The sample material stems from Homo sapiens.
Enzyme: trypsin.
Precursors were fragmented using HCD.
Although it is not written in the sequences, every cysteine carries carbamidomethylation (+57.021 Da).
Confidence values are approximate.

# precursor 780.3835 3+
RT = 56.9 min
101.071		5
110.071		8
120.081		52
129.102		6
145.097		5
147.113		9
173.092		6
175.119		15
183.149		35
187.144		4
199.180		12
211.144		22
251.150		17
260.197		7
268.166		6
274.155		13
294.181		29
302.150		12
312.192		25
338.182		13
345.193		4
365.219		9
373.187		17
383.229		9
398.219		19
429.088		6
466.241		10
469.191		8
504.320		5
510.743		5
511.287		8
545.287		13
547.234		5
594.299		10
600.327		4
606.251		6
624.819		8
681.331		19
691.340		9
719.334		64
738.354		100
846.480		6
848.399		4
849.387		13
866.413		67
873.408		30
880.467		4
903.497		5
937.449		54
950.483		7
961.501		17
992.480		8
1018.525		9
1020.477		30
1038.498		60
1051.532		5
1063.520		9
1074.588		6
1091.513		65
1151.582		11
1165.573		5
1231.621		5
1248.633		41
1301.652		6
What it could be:
1. (carb)-LHFFMPGFAPLTAQGSQQYR | 0.99
Modified residues: carbamylation on the N-terminus; Theoretical neutral mass: 2338.1317 Da; Error: -1.3 ppm; Intensity explained: 80%; Source protein: Tubulin beta-1 chain (TUBB1, Q9H4B7); Protein positions: 263-282; Measured neutral mass: 2338.129 Da; Order not fixed by the main ion series: L1-M5, P6-G7
Ion assignments:
m/z 101.07: Imm-Q
m/z 110.07: Imm-H
m/z 120.08: Imm-F
m/z 129.10: a1
m/z 145.10: internal-TA-CO
m/z 173.09: internal-TA
m/z 175.12: y1
m/z 183.15: internal-PL-CO
m/z 211.14: internal-PL
m/z 294.18: internal-PLT-H2O
m/z 302.15: internal-PGF
m/z 312.19: internal-PLT
m/z 338.18: y2
m/z 373.19: internal-PGFA
m/z 383.23: internal-APLT
m/z 466.24: y3
m/z 510.74: b8 2+
m/z 511.29: internal-PLTAQ
m/z 594.30: y4
m/z 624.82: y11 2+
m/z 681.33: y5
m/z 691.34: a5
m/z 719.33: b5
m/z 738.35: y6
m/z 848.40: y7-H2O
m/z 849.39: y7-NH3
m/z 866.41: y7
m/z 873.41: b7
m/z 937.45: y8
m/z 992.48: b18-H2O 2+
m/z 1020.48: b8
m/z 1038.50: y9
m/z 1063.52: a9
m/z 1091.51: b9
m/z 1151.58: y10
m/z 1248.63: y11
m/z 1301.65: b11